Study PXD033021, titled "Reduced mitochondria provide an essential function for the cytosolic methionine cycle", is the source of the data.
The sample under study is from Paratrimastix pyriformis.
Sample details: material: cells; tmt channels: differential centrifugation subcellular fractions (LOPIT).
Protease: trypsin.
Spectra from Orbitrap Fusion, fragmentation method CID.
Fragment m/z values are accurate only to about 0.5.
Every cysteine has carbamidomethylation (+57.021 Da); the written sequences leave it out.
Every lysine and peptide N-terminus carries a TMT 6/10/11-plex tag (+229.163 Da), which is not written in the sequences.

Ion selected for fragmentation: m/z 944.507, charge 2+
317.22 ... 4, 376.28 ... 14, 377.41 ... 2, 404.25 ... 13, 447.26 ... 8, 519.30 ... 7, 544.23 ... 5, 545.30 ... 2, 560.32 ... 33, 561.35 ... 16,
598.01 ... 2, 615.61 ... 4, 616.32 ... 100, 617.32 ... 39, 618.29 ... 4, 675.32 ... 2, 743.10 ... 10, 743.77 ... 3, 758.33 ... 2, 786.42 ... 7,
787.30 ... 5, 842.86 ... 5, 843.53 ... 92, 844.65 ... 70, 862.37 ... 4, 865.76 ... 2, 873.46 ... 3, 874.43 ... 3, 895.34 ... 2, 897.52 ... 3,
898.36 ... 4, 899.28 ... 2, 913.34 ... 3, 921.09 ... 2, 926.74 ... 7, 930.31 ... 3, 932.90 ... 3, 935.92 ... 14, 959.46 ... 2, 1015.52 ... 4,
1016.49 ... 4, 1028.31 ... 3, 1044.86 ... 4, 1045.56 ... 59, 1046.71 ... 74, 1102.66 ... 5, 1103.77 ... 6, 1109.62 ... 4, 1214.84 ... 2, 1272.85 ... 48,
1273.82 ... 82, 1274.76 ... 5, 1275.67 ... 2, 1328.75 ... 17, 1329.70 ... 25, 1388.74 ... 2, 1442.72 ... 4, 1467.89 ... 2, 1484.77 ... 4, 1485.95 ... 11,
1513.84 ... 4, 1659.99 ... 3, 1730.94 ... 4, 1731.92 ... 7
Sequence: SSPN[Deamidated]GISGDPADIAK (98%)
Mods: deamidation on N4; Intensity explained: 54%; Protein: Ion-transporting P-type ATPase (PAPYR_5948, A0ABQ8UIY2); Protein's organism: Paratrimastix pyriformis; Observed mass: 1886.999 Da
Identified fragments: 616.32 b4; 843.53 y6; 1045.56 b9; 1272.85 y11; 617.32 b4 isotope; 560.32 y3; 1328.75 b12; 561.35 y3 isotope; 376.28 y1 or a2; 404.25 b2; 743.10 y13 2+; 447.26 y2; 786.42 b6; 787.30 b6 isotope; 1102.66 y9; 317.22 b1; 1015.52 y8; 873.46 b7; 675.32 y4